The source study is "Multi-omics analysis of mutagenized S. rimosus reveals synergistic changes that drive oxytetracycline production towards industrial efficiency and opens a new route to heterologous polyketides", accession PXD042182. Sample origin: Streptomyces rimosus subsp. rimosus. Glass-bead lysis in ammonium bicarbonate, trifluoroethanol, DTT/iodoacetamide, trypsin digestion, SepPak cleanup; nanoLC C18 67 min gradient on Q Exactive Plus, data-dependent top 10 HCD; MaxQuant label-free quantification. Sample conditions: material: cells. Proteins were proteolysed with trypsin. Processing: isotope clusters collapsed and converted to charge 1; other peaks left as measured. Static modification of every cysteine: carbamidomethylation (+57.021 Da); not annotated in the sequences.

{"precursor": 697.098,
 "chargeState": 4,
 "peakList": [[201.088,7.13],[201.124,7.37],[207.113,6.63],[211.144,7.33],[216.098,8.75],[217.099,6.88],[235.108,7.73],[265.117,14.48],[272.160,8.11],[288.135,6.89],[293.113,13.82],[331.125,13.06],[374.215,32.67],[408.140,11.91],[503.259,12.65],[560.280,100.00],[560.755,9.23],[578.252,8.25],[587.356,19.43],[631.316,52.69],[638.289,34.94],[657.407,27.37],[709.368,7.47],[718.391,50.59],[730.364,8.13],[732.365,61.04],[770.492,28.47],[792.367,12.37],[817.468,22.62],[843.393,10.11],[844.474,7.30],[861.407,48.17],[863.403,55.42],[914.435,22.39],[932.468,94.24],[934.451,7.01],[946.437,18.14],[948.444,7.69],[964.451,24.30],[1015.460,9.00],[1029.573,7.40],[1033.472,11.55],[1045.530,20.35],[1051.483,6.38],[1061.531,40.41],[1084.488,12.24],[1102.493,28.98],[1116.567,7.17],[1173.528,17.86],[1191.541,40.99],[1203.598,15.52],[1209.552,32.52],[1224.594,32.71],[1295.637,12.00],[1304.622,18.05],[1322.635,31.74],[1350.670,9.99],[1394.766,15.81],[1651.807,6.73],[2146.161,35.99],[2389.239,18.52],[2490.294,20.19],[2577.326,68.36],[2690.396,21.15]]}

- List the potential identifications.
  SIGHQDPGATSSALLFSALAETAGEGAAR - 99%

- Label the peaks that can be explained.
  374.215	y4
503.259	y5
560.280	y6
631.316	y7
732.365	y8
861.407	y9
1045.530	y11
1116.567	y12
1203.598	y13
1350.670	y14
201.124	b2
638.289	b6
792.367	b8
863.403	b9
964.451	b10
1051.483	b11
1209.552	b13
1322.635	b14
843.393	y9-H2O
914.435	y10-H2O
946.437	b10-H2O
1033.472	b11-H2O
560.755	b12-H2O(2+)
1191.541	b13-H2O
1304.622	b14-H2O
1651.807	b17-H2O
201.088	AE internal
207.113	FS-CO internal
217.099	FS-H2O internal
235.108	FS internal
272.160	SAL internal

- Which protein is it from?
  PTS-dependent dihydroxyacetone kinase, ADP-binding subunit DhaL (dhaL, A0ABY3ZG24), residues 179 to 207.

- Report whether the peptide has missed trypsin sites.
  Missed cleavages: none.

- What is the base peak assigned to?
  The peak at m/z 560.280 is the ion y6, which here means the last 6 residues (GEGAAR), charge 1+.